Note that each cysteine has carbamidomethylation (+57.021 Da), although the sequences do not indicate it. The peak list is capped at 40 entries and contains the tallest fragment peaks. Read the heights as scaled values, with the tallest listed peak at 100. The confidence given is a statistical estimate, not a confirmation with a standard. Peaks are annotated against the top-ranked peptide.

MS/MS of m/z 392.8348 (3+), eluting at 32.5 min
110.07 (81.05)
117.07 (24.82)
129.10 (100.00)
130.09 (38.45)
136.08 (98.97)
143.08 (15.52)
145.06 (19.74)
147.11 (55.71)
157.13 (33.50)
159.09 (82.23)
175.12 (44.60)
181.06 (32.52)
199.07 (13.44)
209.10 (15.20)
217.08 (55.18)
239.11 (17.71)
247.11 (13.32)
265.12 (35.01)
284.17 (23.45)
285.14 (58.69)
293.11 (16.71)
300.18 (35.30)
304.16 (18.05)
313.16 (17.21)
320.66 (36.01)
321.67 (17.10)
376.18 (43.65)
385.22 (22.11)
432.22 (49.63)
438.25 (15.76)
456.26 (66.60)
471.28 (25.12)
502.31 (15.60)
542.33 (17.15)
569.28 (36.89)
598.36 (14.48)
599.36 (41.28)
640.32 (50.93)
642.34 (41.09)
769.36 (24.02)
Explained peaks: immonium Y 136.08 | immonium H 110.07 | y(4)^2 285.14 | a(2) 217.08 | y(5) 640.32 | y(3) 432.22 | y(1) 175.12 | y(6)-18^2 376.18 | y(4) 569.28 | y(5)^2 320.66 | internal-EY-28 265.12 | y(6) 769.36 | y(2) 304.16 | internal-EY 293.11 | internal-AH 209.10
ID: DEYEAHQER (99%)
Modified residues: none
Chemical formula: C48H69N15O20
Precursor mass error: -1.5 ppm
Bonds covered: 6 of 8
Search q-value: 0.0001
Source protein: E3 ubiquitin-protein ligase RING2 (Rnf2, Q9CQJ4)
Neutral mass: 1175.483 Da

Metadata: Sample origin: Mus musculus. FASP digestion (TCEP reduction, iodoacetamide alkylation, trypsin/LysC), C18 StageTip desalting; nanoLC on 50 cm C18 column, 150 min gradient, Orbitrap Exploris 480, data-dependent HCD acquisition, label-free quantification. Cleaved with trypsin. Peptides were fragmented with HCD and the spectra were recorded on Orbitrap Exploris 480.